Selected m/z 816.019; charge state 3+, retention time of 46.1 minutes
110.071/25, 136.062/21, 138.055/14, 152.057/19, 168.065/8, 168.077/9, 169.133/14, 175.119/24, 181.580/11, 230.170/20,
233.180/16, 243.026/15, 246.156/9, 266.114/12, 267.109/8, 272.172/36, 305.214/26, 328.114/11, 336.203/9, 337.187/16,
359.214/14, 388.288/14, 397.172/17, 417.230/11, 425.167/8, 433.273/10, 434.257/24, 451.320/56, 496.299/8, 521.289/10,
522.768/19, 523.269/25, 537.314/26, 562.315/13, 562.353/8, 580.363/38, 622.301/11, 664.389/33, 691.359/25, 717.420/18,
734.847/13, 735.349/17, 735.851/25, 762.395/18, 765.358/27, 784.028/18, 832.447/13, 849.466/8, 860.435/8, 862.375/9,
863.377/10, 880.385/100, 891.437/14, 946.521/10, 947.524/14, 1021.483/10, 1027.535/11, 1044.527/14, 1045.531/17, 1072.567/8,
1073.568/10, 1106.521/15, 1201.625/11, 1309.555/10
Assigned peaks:
110.07  immonium H
305.21  whole tag
328.11  int. DDP
359.21  y3++
434.26  b1
451.32  y1
521.29  b2
522.77  y6++
523.27  y6++ iso1
562.35  y2-H2O
580.36  y2
717.42  y3
734.85  y10-H3PO4++
735.35  y10-H3PO4++ iso1
735.85  y10-H3PO4++ iso2
765.36  b4
832.45  y4
862.38  b5-H2O
880.39  b5
1044.53  y6
1045.53  y6 iso1
Candidates:
1. [TMTpro]-ESEDDPES[Phospho]EPDDHEK[TMTpro]	99%
Modifications: a TMTpro tag on the N-terminus, phosphorylation on S8 and a TMTpro tag on K15 | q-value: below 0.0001 | From protein: Intron Large complex component GCFC2 (GCFC2, P16383) | Protein positions: 173-187 | Organism: Homo sapiens | Neutral mass: 2445.035 Da

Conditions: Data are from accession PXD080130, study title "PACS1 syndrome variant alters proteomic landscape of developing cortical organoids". Sample source (organism): Homo sapiens. Experimental condition: material: cortical organoids. Proteolysis: trypsin. The instrument in this experiment was Orbitrap Fusion Lumos; ions were fragmented by HCD.